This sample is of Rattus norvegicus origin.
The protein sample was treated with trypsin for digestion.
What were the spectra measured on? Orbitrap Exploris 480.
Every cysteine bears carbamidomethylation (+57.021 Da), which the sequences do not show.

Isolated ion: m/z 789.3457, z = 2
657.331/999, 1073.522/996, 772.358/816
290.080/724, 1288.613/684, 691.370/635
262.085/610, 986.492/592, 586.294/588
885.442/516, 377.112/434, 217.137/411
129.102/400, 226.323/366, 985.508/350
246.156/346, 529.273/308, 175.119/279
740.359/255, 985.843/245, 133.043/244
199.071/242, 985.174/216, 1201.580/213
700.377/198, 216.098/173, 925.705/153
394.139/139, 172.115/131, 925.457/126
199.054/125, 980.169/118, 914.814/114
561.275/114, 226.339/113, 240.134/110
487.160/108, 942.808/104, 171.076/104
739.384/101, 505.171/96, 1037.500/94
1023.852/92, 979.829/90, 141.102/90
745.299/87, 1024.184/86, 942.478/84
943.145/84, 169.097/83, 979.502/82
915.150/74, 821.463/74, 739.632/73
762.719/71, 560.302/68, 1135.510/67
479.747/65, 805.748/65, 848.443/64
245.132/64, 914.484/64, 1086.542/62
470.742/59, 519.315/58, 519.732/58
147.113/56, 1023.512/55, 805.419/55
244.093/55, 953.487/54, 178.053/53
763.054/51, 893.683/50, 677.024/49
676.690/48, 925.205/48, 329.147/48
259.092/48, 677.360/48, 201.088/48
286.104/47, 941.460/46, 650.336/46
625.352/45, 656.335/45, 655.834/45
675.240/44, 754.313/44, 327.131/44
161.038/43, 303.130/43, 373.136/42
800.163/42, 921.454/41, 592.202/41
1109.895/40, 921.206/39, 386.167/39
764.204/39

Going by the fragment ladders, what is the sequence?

The precursor ion at m/z 789.3457 carries charge 2+, so its neutral mass is 1576.677 Da.

y ions, from the C-terminus, starting at water plus a proton (19.018):
y1 175.119: +156.101 = R
y2 246.156: +71.037 = A
y 529.273: +283.117 = a gap consistent with P + W
y 586.294: +57.021 = G
y 657.331: +71.037 = A
y 772.358: +115.027 = D
y 885.442: +113.084 = L/I
y 986.492: +101.050 = T
y 1073.522: +87.030 = S
y 1201.580: +128.058 = Q
y 1288.613: +87.033 = S
End of the y ladder to MH+: 289.07 = a gap consistent with C(+57.02) + E

Beginning at a proton (1.007), read the b ions from the N-terminus:
b2 290.080: +289.073 = a gap consistent with C(+57.02) + E
b3 377.112: +87.032 = S
b4 505.171: +128.059 = Q
b5 592.202: +87.031 = S

From these steps alone: {289.073}SQSTLDAG{283.117}AR. I and L are not distinguished.

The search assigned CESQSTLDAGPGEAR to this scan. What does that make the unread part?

C(+57.02)E weighs 289.073, for the gap of 289.073.
PGE weighs 283.117, for the gap of 283.117.
Whole peptide: calculated 1576.679 Da, measured 1576.677.

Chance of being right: 0.99
Annotation: 133.043 = a1+, 175.119 = y1+, 201.088 = internal-EA, 216.098 = internal-SQ, 244.093 = internal-DAG, 246.156 = y2+, 262.085 = a2+, 290.080 = b2+, 303.130 = internal-SQS, 377.112 = b3+, 487.160 = b4-H2O+, 505.171 = b4+, 529.273 = y5+, 586.294 = y6+, 592.202 = b5+, 657.331 = y7+, 675.240 = b6-H2O+, 772.358 = y8+, 885.442 = y9+, 986.492 = y10+, 1073.522 = y11+, 1201.580 = y12+, 1288.613 = y13+